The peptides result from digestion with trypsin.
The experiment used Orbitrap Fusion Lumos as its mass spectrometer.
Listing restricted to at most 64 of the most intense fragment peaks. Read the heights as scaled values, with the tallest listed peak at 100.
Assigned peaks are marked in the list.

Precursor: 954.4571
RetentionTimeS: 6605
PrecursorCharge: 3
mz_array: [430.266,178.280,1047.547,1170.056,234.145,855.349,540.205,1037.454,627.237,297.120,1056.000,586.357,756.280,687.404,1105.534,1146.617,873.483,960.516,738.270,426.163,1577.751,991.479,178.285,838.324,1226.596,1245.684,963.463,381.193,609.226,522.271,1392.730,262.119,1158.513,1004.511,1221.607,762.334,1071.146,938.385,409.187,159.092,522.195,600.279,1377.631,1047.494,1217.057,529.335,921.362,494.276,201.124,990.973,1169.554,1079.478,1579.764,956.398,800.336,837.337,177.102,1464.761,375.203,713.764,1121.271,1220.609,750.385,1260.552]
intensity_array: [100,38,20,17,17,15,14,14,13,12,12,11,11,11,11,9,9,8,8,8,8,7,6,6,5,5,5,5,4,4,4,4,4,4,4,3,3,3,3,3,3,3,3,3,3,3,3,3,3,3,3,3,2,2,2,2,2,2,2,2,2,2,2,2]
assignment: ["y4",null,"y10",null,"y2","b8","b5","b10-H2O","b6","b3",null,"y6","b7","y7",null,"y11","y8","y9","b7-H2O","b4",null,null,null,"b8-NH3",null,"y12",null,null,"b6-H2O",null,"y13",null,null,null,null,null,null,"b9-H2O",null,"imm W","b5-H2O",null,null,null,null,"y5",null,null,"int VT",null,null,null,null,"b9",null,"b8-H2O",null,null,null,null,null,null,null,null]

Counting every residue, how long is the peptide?
It has 27 residues.

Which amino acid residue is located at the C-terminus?
Lysine (K).

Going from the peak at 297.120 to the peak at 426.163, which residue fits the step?
The two peaks differ by 129.043; this matches glutamate (E), residue mass 129.043.

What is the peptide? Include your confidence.
#1 (pyro)-QGQENSEVTVDDIAM(ox)VVSSWTGVPVSK, almost certain